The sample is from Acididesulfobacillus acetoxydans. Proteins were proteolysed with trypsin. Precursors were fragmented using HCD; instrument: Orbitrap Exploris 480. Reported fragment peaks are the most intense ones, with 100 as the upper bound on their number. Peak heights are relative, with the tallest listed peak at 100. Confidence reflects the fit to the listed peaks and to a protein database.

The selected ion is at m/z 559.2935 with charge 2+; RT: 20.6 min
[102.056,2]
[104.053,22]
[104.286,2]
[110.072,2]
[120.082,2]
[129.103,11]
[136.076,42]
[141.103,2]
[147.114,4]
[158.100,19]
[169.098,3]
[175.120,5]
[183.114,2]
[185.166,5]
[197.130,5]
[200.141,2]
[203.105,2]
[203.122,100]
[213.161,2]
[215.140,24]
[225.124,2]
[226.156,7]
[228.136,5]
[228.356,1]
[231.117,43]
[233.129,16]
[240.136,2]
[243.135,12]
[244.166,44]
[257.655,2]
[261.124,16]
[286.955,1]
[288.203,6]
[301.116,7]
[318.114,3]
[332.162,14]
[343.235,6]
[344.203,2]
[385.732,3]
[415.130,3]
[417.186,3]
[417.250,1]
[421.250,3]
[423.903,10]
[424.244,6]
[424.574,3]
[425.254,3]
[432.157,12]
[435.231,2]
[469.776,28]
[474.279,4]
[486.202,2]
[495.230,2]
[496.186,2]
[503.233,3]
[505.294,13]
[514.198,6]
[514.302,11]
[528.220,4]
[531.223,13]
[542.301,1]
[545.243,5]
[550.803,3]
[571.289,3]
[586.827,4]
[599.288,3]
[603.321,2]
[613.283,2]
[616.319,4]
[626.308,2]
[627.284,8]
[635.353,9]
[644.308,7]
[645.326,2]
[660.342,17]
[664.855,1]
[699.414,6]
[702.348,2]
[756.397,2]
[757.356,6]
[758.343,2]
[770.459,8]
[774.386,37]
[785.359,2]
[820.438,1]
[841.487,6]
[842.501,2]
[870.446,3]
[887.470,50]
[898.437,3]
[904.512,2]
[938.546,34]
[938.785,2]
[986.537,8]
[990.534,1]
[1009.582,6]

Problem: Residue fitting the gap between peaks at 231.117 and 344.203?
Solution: Gap 113.086: leucine or isoleucine (L/I), residue mass 113.084.

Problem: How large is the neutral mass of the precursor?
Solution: 1116.572 Da = 2 × (m/z − 1.00728).

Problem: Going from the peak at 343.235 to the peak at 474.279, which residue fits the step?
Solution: Difference 131.044, in line with methionine (M) (residue mass 131.040).

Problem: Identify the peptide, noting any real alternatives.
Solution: MVINGEMVPK
Match confidence: near certain

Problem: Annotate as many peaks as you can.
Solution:
102.056: imm(E)
104.053: imm(M)
129.103: y_1-H2O
147.114: y_1
185.166: internal-VI-CO
197.130: internal-VP
200.141: internal-IN-CO
203.122: a_2
213.161: internal-VI
226.156: y_2-H2O
228.136: internal-IN
231.117: b_2
244.166: y_2
301.116: internal-NGE
318.114: internal-GEM
343.235: y_3
344.203: b_3
432.157: internal-NGEM
435.231: y_8-H2O++
474.279: y_4
603.321: y_5
616.319: a_6
626.308: b_6-H2O
627.284: b_6-NH3
644.308: b_6
660.342: y_6
757.356: y_7-NH3
774.386: y_7
870.446: y_8-NH3
887.470: y_8
986.537: y_9
Further peaks fit a co-eluting peptide: ELYPYAPAAGKPELR/3 at m/z 558.97, with y_1 175.120, b_2 243.135, y_2 288.203, y_3 417.250, y_4 514.302, y_6 699.414, y_7 770.459, y_8 841.487, y_9 938.546, y_10 1009.582